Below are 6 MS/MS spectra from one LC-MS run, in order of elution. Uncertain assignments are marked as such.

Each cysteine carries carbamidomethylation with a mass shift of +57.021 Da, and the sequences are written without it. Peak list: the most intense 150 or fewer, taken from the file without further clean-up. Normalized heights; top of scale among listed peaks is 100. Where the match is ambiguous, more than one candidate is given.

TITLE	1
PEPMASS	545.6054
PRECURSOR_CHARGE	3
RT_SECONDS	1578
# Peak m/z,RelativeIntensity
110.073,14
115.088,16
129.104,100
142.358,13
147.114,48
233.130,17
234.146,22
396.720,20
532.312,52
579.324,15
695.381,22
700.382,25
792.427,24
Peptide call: EGDLKANDPYANLSK (0.90)
Formula: C70H111N19O26; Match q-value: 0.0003; Measured neutral mass: 1633.794 Da
Peak assignments: 129.104: y1-H2O; 532.312: y5; 147.114: y1; 792.427: y7; 695.381: y6; 234.146: y2; 396.720: y7^2

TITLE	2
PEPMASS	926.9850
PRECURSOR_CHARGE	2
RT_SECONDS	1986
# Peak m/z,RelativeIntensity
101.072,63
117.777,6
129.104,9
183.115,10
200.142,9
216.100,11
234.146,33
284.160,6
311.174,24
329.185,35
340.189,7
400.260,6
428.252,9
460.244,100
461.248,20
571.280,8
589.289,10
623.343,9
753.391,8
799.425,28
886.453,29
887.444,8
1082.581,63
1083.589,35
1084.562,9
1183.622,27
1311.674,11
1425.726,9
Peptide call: LSQVNGATPVSPIEPESK (0.99)
Formula: C80H133N21O29; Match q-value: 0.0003; Measured neutral mass: 1851.955 Da
Peak assignments: 460.244: y4; 1082.581: y10; 101.072: imm(Q); 329.185: b3; 1083.589: y10 13C; 234.146: y2; 886.453: y8; 799.425: y7; 1183.622: y11; 311.174: b3-H2O; 461.248: y4 13C; 1311.674: y13; 216.100: SQ internal; 183.115: b2-H2O; 589.289: y5; 623.343: PVSPIE internal; 428.252: b4; 1425.726: y14; 129.104: y1-H2O; 753.391: b8-H2O; 571.280: y5-H2O; 340.189: PIE internal; 284.160: PVS internal; 400.260: a4

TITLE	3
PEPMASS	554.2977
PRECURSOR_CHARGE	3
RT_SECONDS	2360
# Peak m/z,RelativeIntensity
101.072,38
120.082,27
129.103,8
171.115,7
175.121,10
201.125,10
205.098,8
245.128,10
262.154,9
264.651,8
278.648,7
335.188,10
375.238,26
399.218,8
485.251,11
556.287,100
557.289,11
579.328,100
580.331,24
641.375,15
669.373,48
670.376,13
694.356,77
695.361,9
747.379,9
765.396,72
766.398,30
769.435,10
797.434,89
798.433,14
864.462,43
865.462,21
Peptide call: ERQAALQVADGFISR (0.99)
Formula: C71H117N23O23; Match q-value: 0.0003; Measured neutral mass: 1659.871 Da
Peak assignments: 579.328: y5; 556.287: b5; 797.434: b7; 694.356: y6; 765.396: y7; 669.373: b6; 864.462: y8; 101.072: imm(Q); 766.398: y7 13C; 120.082: imm(F); 375.238: y3; 580.331: y5 13C; 865.462: y8 13C; 641.375: a6; 798.433: b7 13C; 670.376: b6 13C; 485.251: b4; 557.289: b5 13C; 201.125: IS internal; 175.121: y1; 769.435: a7; 335.188: b6^2; 245.128: y2-NH3; 695.361: y6 13C; 747.379: y7-H2O; 262.154: y2; 399.218: b7^2; 205.098: GF internal; 171.115: VA internal; 278.648: b5^2

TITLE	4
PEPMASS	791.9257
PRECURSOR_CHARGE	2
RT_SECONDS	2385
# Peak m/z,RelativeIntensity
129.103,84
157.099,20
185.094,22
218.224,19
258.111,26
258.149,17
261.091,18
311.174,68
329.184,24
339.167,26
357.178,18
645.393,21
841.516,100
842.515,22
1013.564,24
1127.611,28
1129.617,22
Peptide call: EAGVVNGDPVSLGIQK (0.90)
Formula: C68H115N19O24; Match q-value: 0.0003; Measured neutral mass: 1581.837 Da
Peak assignments: 841.516: y8; 129.103: y1-H2O; 1127.611: y11; 258.111: b3; 339.167: b4-H2O; 1013.564: y10; 329.184: a4; 842.515: y8 13C; 645.393: y6; 157.099: GV internal; 357.178: b4; 258.149: y2-NH3

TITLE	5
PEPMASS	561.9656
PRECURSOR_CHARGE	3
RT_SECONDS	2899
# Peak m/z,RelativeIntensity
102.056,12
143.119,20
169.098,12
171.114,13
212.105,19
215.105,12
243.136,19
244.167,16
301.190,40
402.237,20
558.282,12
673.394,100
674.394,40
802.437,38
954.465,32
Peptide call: VDIETPNLEGTLTGPK (0.90)
Formula: C73H122N18O27; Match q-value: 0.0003; Measured neutral mass: 1682.875 Da
Peak assignments: 673.394: y7; 301.190: y3; 674.394: y7 13C; 802.437: y8; 402.237: y4; 243.136: IE internal; 212.105: PN internal; 244.167: y2; 558.282: b5; 215.105: b2; 102.056: imm(E)

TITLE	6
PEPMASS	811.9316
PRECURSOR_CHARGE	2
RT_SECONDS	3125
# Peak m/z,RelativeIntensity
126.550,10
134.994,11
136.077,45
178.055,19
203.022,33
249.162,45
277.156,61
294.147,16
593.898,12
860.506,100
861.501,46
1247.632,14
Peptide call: LYVSGQDPGLTFGIR (0.60); else something unlisted (0.40)
Measured neutral mass: 1621.849 Da
Peak assignments: 860.506: y8; 277.156: b2; 249.162: a2; 136.077: imm(Y); 1247.632: y12

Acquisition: The sample material stems from Mus musculus. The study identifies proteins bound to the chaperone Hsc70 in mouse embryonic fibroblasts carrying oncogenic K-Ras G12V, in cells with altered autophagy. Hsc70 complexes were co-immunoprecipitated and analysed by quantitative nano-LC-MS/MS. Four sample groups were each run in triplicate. The sample: strain: mouse embryonic fibroblasts, K-Ras G12V; material: cells; extract: Hsc70 co-immunoprecipitation. Proteolysis: trypsin. The instrument in this experiment was Q Exactive.